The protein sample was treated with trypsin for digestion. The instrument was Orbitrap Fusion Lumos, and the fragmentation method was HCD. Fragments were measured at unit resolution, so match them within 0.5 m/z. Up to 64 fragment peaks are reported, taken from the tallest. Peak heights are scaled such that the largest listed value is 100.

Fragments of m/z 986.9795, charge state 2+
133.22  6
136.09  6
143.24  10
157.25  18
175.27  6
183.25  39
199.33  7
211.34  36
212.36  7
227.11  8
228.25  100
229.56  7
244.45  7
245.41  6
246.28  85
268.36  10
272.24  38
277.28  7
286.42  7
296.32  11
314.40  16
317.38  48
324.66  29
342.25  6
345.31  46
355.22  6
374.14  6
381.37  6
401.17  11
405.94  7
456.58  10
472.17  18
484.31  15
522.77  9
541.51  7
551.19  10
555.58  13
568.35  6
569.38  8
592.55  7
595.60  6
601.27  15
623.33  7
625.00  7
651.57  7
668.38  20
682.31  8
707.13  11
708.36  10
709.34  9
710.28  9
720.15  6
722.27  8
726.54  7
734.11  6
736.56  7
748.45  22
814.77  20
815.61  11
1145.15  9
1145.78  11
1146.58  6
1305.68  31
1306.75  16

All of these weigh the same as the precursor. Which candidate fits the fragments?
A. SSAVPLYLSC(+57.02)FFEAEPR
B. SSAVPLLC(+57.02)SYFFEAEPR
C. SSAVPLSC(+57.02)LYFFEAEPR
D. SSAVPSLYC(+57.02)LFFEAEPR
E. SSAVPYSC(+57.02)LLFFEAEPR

B. Matched b and y ion counts: 11 for A, 14 for B, 11 for C, 9 for D and 9 for E.

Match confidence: confident, 99%
Assigned peaks:
228.25  b3-H2O
246.28  b3
317.38  a4
345.31  b4
272.24  y2
1305.68  y10
748.45  y6
668.38  b7
157.25  b2-H2O or y1-H2O
472.17  y4
1306.75  y10 13C
601.27  y5
555.58  b6
401.17  y3
1145.78  y9
136.09  Imm-Y